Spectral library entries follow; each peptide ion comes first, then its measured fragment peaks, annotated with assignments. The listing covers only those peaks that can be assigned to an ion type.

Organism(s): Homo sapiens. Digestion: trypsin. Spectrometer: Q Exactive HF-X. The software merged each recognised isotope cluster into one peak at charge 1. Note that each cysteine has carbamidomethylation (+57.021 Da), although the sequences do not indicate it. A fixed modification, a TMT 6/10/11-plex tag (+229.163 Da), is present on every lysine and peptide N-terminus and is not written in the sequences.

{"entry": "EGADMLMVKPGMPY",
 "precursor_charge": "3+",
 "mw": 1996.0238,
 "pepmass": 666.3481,
 "mass": [104.053, 230.170, 279.134, 286.121, 331.217, 359.212, 410.174, 487.271, 512.339, 564.249, 588.374, 602.298, 643.379, 733.338, 818.426, 846.420, 921.505, 977.463, 1076.530, 1405.796, 1433.788, 1587.862],
 "I": [20, 96, 100, 10, 4, 8, 4, 4, 3, 9, 8, 57, 6, 42, 4, 31, 5, 18, 11, 22, 41, 11],
 "ion": ["imm M", "whole tag", "y2", "internal PGM", "a1", "b1", "y3", "b3", "internal KPG", "y5", "internal MVK", "b4", "internal KPGM", "b5", "a6", "b6", "y6", "b7", "b8", "a9", "b9", "b11"]}
Estimated probability: 99%

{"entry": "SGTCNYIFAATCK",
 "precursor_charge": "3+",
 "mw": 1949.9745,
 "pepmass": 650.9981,
 "mass": [120.081, 133.043, 136.076, 155.081, 173.092, 191.118, 219.113, 230.170, 333.122, 376.276, 475.272, 536.306, 635.301, 637.354, 708.390, 721.353, 749.346, 779.427, 884.412, 908.483, 912.408, 926.496, 1025.491],
 "I": [79, 22, 100, 6, 10, 12, 9, 99, 8, 61, 20, 40, 16, 32, 25, 9, 93, 18, 27, 9, 85, 25, 15],
 "ion": ["imm F", "imm C(cam)", "imm Y", "internal AT-H2O", "internal AT", "internal FA-CO", "internal FA", "whole tag", "internal ATC", "y1", "b3", "y2", "b4", "y3", "y4", "a5", "b5", "y5", "a6", "y6-H2O", "b6", "y6", "b7"]}
Estimated probability: 99%

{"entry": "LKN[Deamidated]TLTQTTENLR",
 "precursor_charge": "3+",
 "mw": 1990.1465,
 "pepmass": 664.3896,
 "mass": [101.071, 102.055, 158.092, 175.119, 230.170, 271.177, 288.203, 315.259, 343.254, 385.219, 402.246, 632.337, 733.384, 815.539, 916.588, 962.489, 1001.677, 1029.676, 1075.574, 1102.730, 1130.722, 1176.623, 1258.787, 1291.648, 1341.819, 1359.830, 1442.869, 1648.913],
 "I": [10, 11, 13, 62, 91, 10, 100, 9, 16, 7, 12, 9, 14, 72, 26, 7, 23, 26, 7, 7, 23, 26, 25, 8, 10, 9, 11, 14],
 "ion": ["imm Q", "imm E", "y1-NH3", "y1", "whole tag", "y2-NH3", "y2", "a1", "b1", "y3-NH3", "y3", "y5", "y6", "b3", "b4", "y8", "a5", "b5", "y9", "a6", "b6", "y10", "b7", "y11", "b8-H2O", "b8", "b9-H2O", "y12"]}
Estimated probability: 99%

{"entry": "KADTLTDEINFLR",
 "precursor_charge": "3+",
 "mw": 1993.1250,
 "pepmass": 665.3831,
 "mass": [120.081, 158.092, 175.119, 230.170, 271.176, 288.203, 435.272, 532.287, 549.314, 559.431, 587.427, 630.469, 658.464, 662.399, 773.492, 791.443, 846.545, 874.541, 906.467, 959.630, 987.624, 1007.516, 1070.664, 1088.674, 1120.598, 1185.693, 1203.700, 1221.646, 1304.748, 1332.743, 1336.674, 1407.710, 1417.833, 1445.830, 1559.869],
 "I": [33, 7, 41, 40, 7, 4, 4, 5, 6, 8, 6, 4, 4, 14, 100, 28, 11, 22, 13, 15, 14, 18, 5, 7, 7, 6, 56, 27, 11, 65, 4, 9, 6, 21, 24],
 "ion": ["imm F", "y1-NH3", "y1", "whole tag", "y2-NH3", "y2", "y3", "y4-NH3", "y4", "a1", "b1", "a2", "b2", "y5", "b3", "y6", "a4", "b4", "y7", "a5", "b5", "y8", "b6-H2O", "b6", "y9", "b7-H2O", "b7", "y10", "a8", "b8", "y11", "y12", "a9", "b9", "b10"]}
Estimated probability: 99%

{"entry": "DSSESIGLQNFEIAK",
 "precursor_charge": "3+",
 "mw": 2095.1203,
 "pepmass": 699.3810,
 "mass": [101.071, 102.055, 120.081, 143.118, 171.113, 230.170, 234.124, 242.150, 243.109, 262.119, 277.118, 345.197, 373.151, 376.276, 391.161, 432.229, 447.313, 519.261, 560.397, 620.307, 648.304, 671.430, 689.440, 707.340, 717.326, 735.336, 820.423, 830.409, 836.506, 848.420, 905.441, 950.550, 990.528, 1018.525, 1146.584, 1260.623],
 "I": [14, 8, 34, 11, 11, 90, 7, 5, 10, 7, 7, 7, 5, 79, 7, 5, 100, 8, 58, 8, 27, 7, 39, 8, 24, 60, 10, 16, 15, 22, 94, 10, 7, 24, 8, 7],
 "ion": ["imm Q", "imm E", "imm F", "internal IG-CO", "internal IG", "whole tag", "internal NF-CO", "internal LQ", "internal QN", "internal NF", "internal FE", "b1", "internal NFE-H2O", "y1", "internal NFE", "b2", "y2", "b3", "y3", "a4", "b4", "y4-H2O", "y4", "a5", "b5-H2O", "b5", "a6", "b6-H2O", "y5", "b6", "b7", "y6", "a8", "b8", "b9", "b10"]}
Estimated probability: 99%

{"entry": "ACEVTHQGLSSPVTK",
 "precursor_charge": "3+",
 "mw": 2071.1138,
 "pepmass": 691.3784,
 "mass": [101.071, 110.071, 186.087, 211.119, 230.170, 239.114, 266.125, 299.171, 301.207, 323.146, 376.275, 461.237, 477.323, 547.766, 562.285, 576.392, 590.280, 661.354, 673.444, 689.349, 760.476, 762.402, 772.386, 790.396, 829.498, 847.508, 899.460, 909.444, 927.455, 960.591, 1017.614, 1027.519, 1037.502, 1055.513, 1095.510, 1112.535, 1128.646, 1145.672, 1197.624, 1225.618, 1294.640, 1312.650, 1399.685],
 "I": [9, 78, 6, 4, 46, 5, 9, 5, 6, 4, 39, 5, 54, 8, 6, 14, 32, 9, 100, 40, 33, 7, 25, 88, 4, 45, 27, 23, 51, 8, 29, 14, 5, 62, 9, 93, 5, 7, 22, 18, 21, 7, 4],
 "ion": ["imm Q", "imm H", "internal QG", "internal TH-CO", "whole tag", "internal TH", "internal HQ", "internal QGL", "b1", "internal HQG", "y1", "b2", "y2", "b8-H2O^2", "a3", "y3", "b3", "a4", "y4", "b4", "y5", "a5", "b5-H2O", "b5", "y6-H2O", "y6", "a6", "b6-H2O", "b6", "y7", "y8", "a7", "b7-H2O", "b7", "b8-NH3", "b8", "y9-NH3", "y9", "a9", "b9", "b10-H2O", "b10", "b11"]}
Estimated probability: 99%